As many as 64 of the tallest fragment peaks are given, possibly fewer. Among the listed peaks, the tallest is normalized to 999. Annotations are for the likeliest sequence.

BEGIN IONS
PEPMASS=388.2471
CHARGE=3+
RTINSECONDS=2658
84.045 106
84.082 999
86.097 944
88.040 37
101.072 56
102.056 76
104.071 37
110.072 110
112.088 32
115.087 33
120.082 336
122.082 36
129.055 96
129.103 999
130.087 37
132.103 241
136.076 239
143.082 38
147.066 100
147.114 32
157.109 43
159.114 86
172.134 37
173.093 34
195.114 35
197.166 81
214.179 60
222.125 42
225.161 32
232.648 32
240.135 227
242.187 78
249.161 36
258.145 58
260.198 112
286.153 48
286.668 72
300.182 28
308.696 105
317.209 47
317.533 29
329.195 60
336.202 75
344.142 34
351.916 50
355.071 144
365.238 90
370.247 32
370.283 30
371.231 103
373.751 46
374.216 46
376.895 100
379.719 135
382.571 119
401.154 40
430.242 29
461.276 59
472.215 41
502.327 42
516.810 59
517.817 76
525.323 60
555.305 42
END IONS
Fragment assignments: [(132.103, "y1 +L"), (260.198, "y2 +K"), (502.327, "y4 +IE"), (461.276, "y7++ +KQY"), (517.817, "y8++ +L"), (242.187, "b2 +KL"), (370.283, "b3 +K"), (371.231, "y3-H2O"), (225.161, "b2-NH3"), (382.571, "precursor-NH3+++"), (370.247, "internal LKQ"), (84.045, "imm E-H2O"), (84.082, "imm K-NH3"), (86.097, "imm L/I"), (101.072, "imm Q"), (102.056, "imm E"), (136.076, "imm Y")]
Putative peptide: KLKQYIEKL
Probability: 0.90
Close rivals: KLKEYLQIK [0.05]
More than one peptide fits the precursor and some of the fragments.
Formula: C55H95N13O14
Theoretical neutral mass: 1161.7121 Da
Intensity explained: 45%
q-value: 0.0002
From protein: Arf-GAP with SH3 domain, ANK repeat and PH domain-containing protein 1 (ASAP1, Q9ULH1)
Residues: 260-268

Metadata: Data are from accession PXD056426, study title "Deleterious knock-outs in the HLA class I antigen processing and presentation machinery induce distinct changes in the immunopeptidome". Species sampled: Homo sapiens. Experimental condition: strain: HAP1; material: cultured cells; extract: HLA class I immunopeptides (W6/32 immunoprecipitation). Keep in mind that nobody digested this sample with a protease before measuring it. Mass spectrometer: Q Exactive HF. Fragmentation method: HCD.